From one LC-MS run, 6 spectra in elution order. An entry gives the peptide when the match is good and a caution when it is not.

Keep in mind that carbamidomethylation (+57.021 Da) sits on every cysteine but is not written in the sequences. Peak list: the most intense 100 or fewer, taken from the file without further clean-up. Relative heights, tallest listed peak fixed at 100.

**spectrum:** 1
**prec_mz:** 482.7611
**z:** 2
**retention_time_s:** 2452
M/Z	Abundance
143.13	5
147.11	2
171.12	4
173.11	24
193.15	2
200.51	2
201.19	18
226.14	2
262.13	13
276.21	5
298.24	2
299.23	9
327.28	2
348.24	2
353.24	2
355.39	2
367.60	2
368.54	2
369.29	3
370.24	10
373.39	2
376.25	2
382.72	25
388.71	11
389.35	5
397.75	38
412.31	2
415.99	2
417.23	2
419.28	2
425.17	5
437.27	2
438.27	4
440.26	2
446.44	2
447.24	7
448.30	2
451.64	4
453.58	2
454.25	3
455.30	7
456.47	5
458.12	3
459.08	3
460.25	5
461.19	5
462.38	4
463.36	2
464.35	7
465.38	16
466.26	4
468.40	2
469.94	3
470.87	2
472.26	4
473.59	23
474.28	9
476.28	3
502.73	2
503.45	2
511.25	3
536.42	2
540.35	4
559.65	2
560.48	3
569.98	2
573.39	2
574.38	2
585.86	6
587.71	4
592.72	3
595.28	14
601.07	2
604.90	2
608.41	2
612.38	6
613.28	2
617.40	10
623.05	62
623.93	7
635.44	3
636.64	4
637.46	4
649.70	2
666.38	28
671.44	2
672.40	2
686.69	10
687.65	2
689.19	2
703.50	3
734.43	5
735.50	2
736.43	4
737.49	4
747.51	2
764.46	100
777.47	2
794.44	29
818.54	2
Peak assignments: 147.11 -> y1 +K, 262.13 -> y2 +D, 425.17 -> y3 +Y, 595.28 -> y5 +LG, 666.38 -> y6 +A, 794.44 -> y7 +Q, 397.75 -> y7++, 171.12 -> b2 +GI, 299.23 -> b3 +Q, 370.24 -> b4 +A, 540.35 -> b6 +LG, 703.50 -> b7 +Y, 388.71 -> y7-H2O++, 353.24 -> b4-NH3, 465.38 -> b5-H2O, 143.13 -> a2, 473.59 -> precursor-H2O++
Peptide: GIQALGYDK
Assignment confidence: 0.85
Lower-ranked matches: something unlisted [0.15]

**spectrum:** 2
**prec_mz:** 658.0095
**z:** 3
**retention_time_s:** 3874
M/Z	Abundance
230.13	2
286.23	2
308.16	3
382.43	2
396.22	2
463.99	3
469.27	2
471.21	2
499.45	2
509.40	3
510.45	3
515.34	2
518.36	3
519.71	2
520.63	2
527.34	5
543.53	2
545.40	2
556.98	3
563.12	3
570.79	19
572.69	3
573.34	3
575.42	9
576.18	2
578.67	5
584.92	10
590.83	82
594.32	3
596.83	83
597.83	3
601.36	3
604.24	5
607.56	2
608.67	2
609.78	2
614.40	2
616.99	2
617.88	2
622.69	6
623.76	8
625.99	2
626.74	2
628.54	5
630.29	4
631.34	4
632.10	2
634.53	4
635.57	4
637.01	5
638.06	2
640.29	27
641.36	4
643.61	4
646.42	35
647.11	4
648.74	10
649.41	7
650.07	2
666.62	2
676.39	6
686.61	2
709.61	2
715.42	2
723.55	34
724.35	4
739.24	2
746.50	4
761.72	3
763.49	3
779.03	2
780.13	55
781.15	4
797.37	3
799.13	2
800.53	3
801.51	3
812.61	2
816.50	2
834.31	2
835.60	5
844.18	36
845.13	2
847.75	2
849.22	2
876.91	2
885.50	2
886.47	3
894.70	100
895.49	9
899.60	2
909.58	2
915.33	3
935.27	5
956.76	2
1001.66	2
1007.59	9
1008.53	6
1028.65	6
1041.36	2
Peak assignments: no ion series assigned
Peptide: unidentified

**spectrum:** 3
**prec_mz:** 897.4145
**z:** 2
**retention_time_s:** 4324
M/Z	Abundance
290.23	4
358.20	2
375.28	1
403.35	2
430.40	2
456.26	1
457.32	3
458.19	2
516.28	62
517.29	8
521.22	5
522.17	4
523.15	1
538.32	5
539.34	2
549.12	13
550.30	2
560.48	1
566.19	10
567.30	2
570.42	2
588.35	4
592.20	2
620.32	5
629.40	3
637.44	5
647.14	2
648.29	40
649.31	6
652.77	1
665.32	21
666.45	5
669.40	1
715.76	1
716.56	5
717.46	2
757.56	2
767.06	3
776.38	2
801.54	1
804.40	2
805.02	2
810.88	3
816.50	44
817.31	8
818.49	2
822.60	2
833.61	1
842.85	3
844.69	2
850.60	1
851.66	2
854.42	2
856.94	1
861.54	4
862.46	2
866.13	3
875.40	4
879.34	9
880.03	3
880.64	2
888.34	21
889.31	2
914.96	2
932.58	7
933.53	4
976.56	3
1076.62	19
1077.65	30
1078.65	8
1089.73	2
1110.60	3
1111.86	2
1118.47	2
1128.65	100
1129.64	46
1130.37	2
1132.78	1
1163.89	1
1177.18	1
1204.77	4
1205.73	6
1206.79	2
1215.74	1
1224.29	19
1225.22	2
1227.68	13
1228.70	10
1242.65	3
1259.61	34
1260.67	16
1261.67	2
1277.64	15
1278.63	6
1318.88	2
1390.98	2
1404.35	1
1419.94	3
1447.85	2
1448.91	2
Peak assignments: no ion series assigned
Peptide: no peptide assigned

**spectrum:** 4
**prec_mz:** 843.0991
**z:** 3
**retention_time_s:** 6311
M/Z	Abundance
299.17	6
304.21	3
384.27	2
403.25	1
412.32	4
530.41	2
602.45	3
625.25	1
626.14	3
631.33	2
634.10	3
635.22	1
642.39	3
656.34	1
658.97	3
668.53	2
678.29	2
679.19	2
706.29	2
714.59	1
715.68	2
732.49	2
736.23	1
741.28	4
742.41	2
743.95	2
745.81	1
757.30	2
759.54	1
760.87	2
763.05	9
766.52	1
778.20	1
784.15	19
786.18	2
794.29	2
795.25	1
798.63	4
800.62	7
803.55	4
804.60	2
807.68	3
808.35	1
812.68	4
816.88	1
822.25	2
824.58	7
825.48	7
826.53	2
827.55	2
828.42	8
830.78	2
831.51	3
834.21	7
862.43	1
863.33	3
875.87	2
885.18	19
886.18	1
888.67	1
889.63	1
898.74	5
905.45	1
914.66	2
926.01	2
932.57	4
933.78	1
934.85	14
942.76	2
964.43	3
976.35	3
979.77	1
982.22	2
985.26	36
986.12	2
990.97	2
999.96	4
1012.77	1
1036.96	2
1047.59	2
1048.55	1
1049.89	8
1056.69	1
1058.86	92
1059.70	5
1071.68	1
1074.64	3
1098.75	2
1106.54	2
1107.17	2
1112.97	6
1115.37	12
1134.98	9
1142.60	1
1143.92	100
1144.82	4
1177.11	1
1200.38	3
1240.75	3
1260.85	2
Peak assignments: no ion series assigned
Peptide: no peptide assigned

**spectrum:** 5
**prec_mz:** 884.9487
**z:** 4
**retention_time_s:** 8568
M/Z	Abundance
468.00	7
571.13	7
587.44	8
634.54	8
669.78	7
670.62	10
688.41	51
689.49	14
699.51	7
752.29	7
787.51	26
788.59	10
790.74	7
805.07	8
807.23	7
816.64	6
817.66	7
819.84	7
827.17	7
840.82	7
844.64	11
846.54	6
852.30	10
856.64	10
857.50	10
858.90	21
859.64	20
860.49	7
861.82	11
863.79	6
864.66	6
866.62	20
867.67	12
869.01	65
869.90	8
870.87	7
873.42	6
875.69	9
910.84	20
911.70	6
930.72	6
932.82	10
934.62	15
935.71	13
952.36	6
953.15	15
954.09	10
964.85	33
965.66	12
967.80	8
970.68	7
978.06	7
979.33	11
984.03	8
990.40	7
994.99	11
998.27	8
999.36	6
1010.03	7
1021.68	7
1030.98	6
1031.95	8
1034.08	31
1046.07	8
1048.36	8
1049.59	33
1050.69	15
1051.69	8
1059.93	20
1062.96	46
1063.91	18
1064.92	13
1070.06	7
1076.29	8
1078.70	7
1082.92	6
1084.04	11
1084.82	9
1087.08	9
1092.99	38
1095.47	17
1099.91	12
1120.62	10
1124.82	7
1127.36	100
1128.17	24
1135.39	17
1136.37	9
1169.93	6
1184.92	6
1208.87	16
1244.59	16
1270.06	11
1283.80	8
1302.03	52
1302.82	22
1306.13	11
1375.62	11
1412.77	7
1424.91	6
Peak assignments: no ion series assigned
Peptide: unidentified

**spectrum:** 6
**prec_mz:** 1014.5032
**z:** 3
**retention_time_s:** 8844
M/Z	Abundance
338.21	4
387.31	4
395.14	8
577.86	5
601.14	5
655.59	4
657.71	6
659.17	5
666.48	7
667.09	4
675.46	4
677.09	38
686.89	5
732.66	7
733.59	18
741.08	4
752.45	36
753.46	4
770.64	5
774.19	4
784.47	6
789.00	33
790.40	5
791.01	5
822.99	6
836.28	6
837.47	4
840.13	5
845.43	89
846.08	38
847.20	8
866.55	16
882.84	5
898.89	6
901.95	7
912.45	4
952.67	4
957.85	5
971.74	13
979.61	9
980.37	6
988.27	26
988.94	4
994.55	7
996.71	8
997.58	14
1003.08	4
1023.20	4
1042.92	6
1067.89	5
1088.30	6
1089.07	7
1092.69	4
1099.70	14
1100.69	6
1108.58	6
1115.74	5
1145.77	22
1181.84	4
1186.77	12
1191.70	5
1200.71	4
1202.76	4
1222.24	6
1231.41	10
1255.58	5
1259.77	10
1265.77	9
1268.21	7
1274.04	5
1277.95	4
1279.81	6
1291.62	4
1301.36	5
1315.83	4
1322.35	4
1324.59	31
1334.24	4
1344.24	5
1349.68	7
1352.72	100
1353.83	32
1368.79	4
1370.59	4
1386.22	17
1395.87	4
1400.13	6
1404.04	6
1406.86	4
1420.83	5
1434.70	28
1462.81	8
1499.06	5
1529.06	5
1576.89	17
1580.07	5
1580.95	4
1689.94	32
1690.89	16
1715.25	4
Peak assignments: no ion series assigned
Peptide: no reliable match

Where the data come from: Sample origin: Staphylococcus aureus subsp. aureus str. Newman. Sample details: strain: Newman; material: cells; medium: chemically defined medium without methionine; treatment: methionine addition after methionine deprivation; dose: 10 mM methionine; time: 240 min after methionine addition; method: Orbitrap Elite, label-free. The enzyme used for digestion was trypsin. The fragmentation method was CID. Fragment m/z values are accurate only to about 0.5.